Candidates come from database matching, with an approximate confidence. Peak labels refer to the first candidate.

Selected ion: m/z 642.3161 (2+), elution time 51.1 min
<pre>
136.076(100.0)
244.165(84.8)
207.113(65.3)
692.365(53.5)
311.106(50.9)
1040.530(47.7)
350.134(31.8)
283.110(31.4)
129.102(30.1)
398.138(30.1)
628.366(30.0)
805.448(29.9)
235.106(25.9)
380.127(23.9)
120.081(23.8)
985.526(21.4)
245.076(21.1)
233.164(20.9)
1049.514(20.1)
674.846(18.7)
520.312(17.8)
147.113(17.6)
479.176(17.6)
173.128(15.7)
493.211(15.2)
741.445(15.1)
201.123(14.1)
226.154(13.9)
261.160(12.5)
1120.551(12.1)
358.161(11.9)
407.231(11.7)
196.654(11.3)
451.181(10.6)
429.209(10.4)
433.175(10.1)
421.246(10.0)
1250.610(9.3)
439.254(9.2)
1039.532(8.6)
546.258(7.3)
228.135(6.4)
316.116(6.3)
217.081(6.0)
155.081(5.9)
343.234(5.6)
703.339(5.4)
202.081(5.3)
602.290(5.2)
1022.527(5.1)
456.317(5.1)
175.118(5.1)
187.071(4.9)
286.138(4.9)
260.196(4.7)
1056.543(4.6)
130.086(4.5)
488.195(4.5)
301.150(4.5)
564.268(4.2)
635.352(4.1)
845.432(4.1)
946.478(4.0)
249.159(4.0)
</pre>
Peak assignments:
y1-H2O 129.10
y1-NH3 130.09
imm(Y) 136.08
y1 147.11
a2 207.11
b2 235.11
y2 260.20
IGD internal 286.14
ADE internal 316.12
y3-CH4SO 343.23
b3 350.13
DEI internal 358.16
y3 407.23
GDIM[Oxidation] internal 433.18
a4 451.18
y4-CH4SO 456.32
b4 479.18
y4 520.31
y6-CH4SO 628.37
y6 692.37
y7-CH4SO 741.45
y7 805.45
y9 1049.51
y10 1120.55
Interpretation: YADEIGDIM[Oxidation]IK
Confidence: high
Chemical formula: C56H90N12O20S; Calculated mass: 1282.6115 Da; Error: +4.8 ppm; Explained intensity: 48%; Bond coverage: 9 of 10; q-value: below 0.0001; From protein: Gylcosyl hydrolase 115 C-terminal domain-containing protein (SMACR_06373, A0A8S8ZMS3); Protein's organism: Sordaria macrospora; Measured neutral mass: 1282.618 Da

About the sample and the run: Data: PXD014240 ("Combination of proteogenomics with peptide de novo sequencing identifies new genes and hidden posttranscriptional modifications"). Sampled organism(s): Sordaria macrospora. Sample conditions: strain: R19027 (wild type); genotype: wild type; genome: PRJNA391581; material: mycelium; time: 7 days; medium: BMM liquid medium; method: trypsin digestion, pH 8. The protease here was trypsin.